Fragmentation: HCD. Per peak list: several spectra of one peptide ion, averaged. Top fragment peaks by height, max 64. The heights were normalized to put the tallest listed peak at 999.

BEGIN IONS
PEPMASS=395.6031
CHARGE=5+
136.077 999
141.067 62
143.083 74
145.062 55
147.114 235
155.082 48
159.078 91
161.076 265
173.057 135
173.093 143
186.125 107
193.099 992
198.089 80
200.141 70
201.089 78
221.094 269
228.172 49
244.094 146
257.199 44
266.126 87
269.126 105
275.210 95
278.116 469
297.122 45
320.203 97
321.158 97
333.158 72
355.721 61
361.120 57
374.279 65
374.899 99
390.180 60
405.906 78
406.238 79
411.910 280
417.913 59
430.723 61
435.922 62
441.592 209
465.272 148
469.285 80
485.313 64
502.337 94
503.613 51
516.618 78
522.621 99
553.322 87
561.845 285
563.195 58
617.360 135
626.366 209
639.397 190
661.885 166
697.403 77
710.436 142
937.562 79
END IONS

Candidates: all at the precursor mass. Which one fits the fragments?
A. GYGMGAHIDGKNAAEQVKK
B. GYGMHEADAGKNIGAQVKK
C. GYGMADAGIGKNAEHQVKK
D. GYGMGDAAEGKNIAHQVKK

D
Count of matched b and y ions: 8 for A, 7 for B, 11 for C and 22 for D.

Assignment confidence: almost certain
Assigned peaks:
- 147.114: y1
- 275.210: y2
- 374.279: y3
- 502.337: y4
- 639.397: y5
- 320.203: y5 2+
- 710.436: y6
- 355.721: y6 2+
- 937.562: y8
- 469.285: y8 2+
- 561.845: y10 2+
- 374.899: y10 3+
- 626.366: y11 2+
- 417.913: y11 3+
- 661.885: y12 2+
- 441.592: y12 3+
- 697.403: y13 2+
- 465.272: y13 3+
- 503.613: y14 3+
- 522.621: y15 3+
- 221.094: b2
- 278.116: b3
- 257.199: y2-H2O
- 485.313: y4-NH3
- 617.360: y11-H2O 2+
- 563.195: b6-H2O
- 193.099: a2
- 143.083: internal AA
- 145.062: internal GD-CO
- 173.057: internal GD
- 173.093: internal AE-CO
- 186.125: internal GK
- 201.089: internal AE
- 228.172: internal VK
- 244.094: internal GDA
- 266.126: internal HQ
- 361.120: internal GMGD
- 136.077: imm. Y